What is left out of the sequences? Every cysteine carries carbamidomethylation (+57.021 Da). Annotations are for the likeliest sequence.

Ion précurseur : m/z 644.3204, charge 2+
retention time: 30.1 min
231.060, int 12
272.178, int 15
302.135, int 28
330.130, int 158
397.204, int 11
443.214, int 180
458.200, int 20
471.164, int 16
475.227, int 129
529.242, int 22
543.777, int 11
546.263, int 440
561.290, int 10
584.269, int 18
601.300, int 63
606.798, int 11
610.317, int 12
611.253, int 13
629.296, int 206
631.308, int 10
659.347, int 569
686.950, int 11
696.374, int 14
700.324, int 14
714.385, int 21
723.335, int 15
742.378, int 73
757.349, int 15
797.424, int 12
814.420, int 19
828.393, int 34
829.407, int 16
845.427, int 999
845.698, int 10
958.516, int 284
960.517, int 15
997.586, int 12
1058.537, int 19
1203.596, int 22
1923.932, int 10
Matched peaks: 475.227: y4, 546.263: y5, 659.347: y6, 845.427: y7, 958.516: y8, 231.060: b2, 330.130: b3, 443.214: b4, 629.296: b5, 742.378: b6, 458.200: y4-17, 529.242: y5-17, 828.393: y7-17, 302.135: a3, 601.300: a5, 714.385: a6
First choice: DDVIWIAGNER (confidence 99%)
Modifications: none
Elemental formula: C56H86N16O19
Precursor error: +0.6 ppm
Intensity explained: 91%
Residues whose order the peaks leave open: G8-R11

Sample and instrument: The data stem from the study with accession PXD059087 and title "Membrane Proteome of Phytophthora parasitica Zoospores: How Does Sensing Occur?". Source species: Phytophthora nicotianae. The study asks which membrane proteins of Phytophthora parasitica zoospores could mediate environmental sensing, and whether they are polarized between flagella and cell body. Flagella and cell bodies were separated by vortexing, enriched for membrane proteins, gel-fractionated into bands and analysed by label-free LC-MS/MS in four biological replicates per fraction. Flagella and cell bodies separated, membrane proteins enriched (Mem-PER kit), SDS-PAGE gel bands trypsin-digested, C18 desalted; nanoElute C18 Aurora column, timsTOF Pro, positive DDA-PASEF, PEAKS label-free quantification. Recorded for this sample: material: zoospore cell body membrane fraction; time: zoospore stage; medium: V8 liquid medium, then 2% water agar for 7 days, zoospores released in water; extract: membrane-enriched (Mem-PER), SDS-PAGE gel band in-gel tryptic digest. Digestion protease: trypsin. MS used: timsTOF Pro.